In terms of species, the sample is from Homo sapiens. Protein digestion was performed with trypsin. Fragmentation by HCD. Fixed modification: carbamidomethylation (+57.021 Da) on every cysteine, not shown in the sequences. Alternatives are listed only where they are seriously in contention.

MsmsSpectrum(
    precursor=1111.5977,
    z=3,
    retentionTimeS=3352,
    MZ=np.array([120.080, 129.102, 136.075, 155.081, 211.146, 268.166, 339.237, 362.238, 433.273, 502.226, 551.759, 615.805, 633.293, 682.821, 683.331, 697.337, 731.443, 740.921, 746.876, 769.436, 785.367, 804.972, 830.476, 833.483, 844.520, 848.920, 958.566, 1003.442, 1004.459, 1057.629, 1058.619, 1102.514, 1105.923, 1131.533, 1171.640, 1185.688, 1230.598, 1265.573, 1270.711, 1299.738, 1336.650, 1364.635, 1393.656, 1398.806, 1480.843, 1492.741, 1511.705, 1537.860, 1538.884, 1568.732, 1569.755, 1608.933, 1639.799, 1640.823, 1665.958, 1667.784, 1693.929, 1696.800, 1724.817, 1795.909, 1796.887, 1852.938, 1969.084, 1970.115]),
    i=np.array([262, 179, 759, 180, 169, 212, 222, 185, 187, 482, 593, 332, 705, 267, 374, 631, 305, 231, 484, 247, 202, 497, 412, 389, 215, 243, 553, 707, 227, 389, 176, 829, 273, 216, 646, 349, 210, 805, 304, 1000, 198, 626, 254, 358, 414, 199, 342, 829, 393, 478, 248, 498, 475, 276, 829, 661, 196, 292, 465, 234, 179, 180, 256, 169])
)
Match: NPREDYLDVYVFGVGPLVNQVNINALASKK
Confidence: 0.99
Modified residues: none | Elemental formula: C151H238N40O45 | Calculated mass: 3331.7565 Da | Explained intensity: 63% | Bond coverage: 17 of 29 | Protein: Complement factor B (CFB, P00751) | Protein's organism: Homo sapiens | Observed mass: 3331.771 Da
Annotated peaks: {"120.080": "imm. F", "129.102": "y_1-H2O", "136.075": "imm. Y", "155.081": "int. GP", "268.166": "int. GPL", "362.238": "y_3", "433.273": "y_4", "502.226": "b_8++", "551.759": "b_9++", "633.293": "b_10++", "682.821": "b_11++", "731.443": "y_7", "804.972": "y_15++", "833.483": "y_16++", "844.520": "y_8", "958.566": "y_9", "1003.442": "b_8", "1057.629": "y_10", "1102.514": "b_9", "1105.923": "prec-NH3+++", "1185.688": "y_11", "1265.573": "b_10", "1270.711": "y_24-H2O++", "1299.738": "y_12", "1336.650": "a_11", "1364.635": "b_11", "1398.806": "y_13", "1511.705": "b_12", "1568.732": "b_13", "1608.933": "y_15", "1639.799": "a_14", "1665.958": "y_16", "1667.784": "b_14", "1724.817": "b_15"}